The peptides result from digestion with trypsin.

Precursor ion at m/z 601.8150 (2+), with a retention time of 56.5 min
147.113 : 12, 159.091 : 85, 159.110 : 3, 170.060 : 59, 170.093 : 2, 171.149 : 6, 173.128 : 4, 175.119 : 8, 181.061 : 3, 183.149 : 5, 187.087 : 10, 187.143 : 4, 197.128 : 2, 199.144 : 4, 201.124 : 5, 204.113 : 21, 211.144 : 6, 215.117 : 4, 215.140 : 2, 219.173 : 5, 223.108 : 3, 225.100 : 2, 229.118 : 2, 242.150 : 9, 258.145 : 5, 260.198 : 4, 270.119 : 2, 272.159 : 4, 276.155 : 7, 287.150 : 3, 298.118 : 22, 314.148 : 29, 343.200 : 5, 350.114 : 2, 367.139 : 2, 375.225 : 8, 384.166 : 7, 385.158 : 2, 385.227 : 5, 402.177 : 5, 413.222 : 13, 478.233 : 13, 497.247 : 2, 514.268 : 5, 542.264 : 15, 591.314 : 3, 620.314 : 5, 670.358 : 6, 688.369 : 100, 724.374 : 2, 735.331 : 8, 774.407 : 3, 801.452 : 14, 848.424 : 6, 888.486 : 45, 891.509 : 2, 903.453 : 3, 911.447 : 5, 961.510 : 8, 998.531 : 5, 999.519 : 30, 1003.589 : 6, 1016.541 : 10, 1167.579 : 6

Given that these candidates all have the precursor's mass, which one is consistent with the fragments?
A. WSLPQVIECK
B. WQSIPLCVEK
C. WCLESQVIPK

B
Matched b and y fragment ions: 3 for A, 10 for B and 2 for C.

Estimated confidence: 99%
Peak identities: y1 = 147.113, Imm-W = 159.091, internal SI-CO = 173.128, internal IP-CO = 183.149, internal SI = 201.124, internal IP = 211.144, internal VE = 229.118, y2-H2O = 258.145, y2 = 276.155, a2 = 287.150, b2-NH3 = 298.118, y3 = 375.225, b3-H2O = 384.166, b3 = 402.177, internal PLCV = 413.222, y4 = 478.233, b4-H2O = 497.247, internal PLCVE = 542.264, y5 = 591.314, y6-H2O = 670.358, y6 = 688.369, y7 = 801.452, y8 = 888.486, y9-H2O = 998.531, y9-NH3 = 999.519, y9 = 1016.541